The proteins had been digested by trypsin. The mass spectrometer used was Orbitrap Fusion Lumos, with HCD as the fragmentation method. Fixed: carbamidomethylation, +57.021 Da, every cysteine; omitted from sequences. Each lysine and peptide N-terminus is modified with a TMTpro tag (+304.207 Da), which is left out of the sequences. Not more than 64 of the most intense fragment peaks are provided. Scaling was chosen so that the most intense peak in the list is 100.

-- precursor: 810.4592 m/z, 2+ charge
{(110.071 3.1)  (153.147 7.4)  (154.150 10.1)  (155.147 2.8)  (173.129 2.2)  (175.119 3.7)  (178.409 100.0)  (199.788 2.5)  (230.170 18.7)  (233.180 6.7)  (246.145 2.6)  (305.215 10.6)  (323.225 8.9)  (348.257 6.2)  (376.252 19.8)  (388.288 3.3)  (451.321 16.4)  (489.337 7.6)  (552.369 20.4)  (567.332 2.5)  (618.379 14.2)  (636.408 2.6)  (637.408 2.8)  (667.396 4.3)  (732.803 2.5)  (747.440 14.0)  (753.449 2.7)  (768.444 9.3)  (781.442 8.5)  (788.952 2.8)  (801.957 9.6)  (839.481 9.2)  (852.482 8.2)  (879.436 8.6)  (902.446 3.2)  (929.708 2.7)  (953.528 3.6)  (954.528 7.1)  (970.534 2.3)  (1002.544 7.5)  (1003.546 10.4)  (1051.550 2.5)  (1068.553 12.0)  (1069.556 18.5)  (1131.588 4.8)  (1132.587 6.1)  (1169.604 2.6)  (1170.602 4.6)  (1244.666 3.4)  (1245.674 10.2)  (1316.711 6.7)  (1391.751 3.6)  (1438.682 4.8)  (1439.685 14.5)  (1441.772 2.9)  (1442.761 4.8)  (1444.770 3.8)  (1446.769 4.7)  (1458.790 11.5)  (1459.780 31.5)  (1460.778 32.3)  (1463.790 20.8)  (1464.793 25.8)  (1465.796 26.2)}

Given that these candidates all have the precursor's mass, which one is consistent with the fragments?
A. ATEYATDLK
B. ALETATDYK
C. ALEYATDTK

C, that is, ALEYATDTK. Matches (b and y ions) = 4 for A, 8 for B and 16 for C.

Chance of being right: 0.99
Peak assignments: 305.215 = tag ion, 348.257 = a(1), 376.252 = b(1), 451.321 = y(1), 489.337 = b(2), 552.369 = y(2), 618.379 = b(3), 667.396 = y(3), 753.449 = a(4), 768.444 = y(4), 781.442 = b(4), 839.481 = y(5), 852.482 = b(5), 953.528 = b(6), 1002.544 = y(6), 1068.553 = b(7), 1131.588 = y(7), 1132.587 = y(7) isotope, 1169.604 = b(8), 1244.666 = y(8)